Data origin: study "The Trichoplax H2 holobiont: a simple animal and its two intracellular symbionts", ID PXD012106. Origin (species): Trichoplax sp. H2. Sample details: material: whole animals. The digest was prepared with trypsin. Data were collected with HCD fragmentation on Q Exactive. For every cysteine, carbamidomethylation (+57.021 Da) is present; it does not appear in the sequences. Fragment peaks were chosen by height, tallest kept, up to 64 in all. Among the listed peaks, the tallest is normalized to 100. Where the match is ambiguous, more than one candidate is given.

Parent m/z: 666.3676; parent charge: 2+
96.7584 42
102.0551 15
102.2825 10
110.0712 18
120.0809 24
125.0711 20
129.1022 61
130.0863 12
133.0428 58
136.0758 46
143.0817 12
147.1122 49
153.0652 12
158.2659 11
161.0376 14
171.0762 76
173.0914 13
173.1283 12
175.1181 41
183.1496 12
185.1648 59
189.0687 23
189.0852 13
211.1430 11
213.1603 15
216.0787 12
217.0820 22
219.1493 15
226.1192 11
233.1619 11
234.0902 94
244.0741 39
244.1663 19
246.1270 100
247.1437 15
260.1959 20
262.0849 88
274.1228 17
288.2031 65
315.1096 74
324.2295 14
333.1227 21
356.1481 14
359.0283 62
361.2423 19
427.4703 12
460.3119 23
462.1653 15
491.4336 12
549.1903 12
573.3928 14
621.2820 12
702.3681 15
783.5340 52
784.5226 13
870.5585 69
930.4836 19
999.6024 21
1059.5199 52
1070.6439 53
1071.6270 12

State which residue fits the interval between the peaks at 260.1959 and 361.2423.
The match is threonine (T): gap 101.0464, residue mass 101.0477.

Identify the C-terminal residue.
Residue: lysine (K).

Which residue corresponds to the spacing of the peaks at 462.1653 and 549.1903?
The residue matching the gap of 87.0250 is serine (S), residue mass 87.0320.

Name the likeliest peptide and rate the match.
{"CTAESPIIVTIK": "99%"}

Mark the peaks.
234.0902 a2+ | 262.0849 b2+ | 315.1096 b3-H2O+ | 870.5585 y8+ | 129.1022 y1-H2O+ | 185.1648 int IV-CO | 133.0428 a1+ | 1070.6439 y10+ | 783.5340 y7+ | 147.1122 y1+ | 244.0741 b2-H2O+ | 460.3119 y4+ | 217.0820 int ES | 333.1227 b3+ | 999.6024 y9+ | 260.1959 y2+ | 361.2423 y3+ | 102.0551 E immonium | 462.1653 b4+ | 213.1603 int IV | 324.2295 int PII | 573.3928 y5+ | 173.0914 int TA | 189.0852 int ES-CO | 549.1903 b5+ | 130.0863 y1-NH3+ | 183.1496 int PI-CO | 211.1430 int PI

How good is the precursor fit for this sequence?
The calculated m/z comes out at 666.3656, for an error of +3.0 ppm.

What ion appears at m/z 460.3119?
Assignment for m/z 460.3119: y4+, i.e. the last 4 residues (VTIK), charge 1+.